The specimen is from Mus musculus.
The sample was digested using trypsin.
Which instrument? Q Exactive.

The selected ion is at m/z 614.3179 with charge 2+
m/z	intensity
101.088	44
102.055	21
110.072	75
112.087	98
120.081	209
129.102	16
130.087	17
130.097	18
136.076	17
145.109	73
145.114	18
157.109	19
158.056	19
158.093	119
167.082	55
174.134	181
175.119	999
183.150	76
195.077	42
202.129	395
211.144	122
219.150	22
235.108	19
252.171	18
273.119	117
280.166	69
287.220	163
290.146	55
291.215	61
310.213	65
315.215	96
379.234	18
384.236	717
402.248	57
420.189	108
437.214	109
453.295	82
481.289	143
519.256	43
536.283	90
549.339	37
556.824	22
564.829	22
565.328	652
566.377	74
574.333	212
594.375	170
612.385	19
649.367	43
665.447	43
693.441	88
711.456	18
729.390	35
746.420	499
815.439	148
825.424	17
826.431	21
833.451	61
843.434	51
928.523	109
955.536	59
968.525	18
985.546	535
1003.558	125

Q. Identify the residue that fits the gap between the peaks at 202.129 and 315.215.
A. The two peaks differ by 113.086; this matches leucine or isoleucine (L/I), residue mass 113.084.

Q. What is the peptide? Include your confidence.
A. (itraq4)-GIS(ph)PIVFDR
Est. probability: 99%
Lower-ranked matches: none

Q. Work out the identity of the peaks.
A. 112.09 is Imm-R-NH3, 120.08 is Imm-F, 145.11 is whole tag, 157.11 is y1-H2O+, 158.09 is y1-NH3+, 174.13 is a1+, 175.12 is y1+, 183.15 is internal PI-CO, 202.13 is b1+, 211.14 is internal PI, 273.12 is y2-NH3+, 287.22 is a2+, 290.15 is y2+, 310.21 is internal PIV, 315.22 is b2+, 384.24 is b3-H3PO4+, 420.19 is y3-NH3+, 437.21 is y3+, 481.29 is b4-H3PO4+, 519.26 is y4-NH3+, 536.28 is y4+, 565.33 is precursor-H3PO4++, 594.38 is b5-H3PO4+, 649.37 is y5+, 693.44 is b6-H3PO4+, 729.39 is y6-NH3+, 746.42 is y6+, 815.44 is y7-H3PO4+, 928.52 is y8-H3PO4+, 955.54 is b8-H3PO4+

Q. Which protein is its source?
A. YTH domain-containing protein 1 (Ythdc1, E9Q5K9), residues 307 to 315.

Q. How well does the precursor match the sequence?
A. By calculation the m/z is 614.3164, which means an error of +2.5 ppm.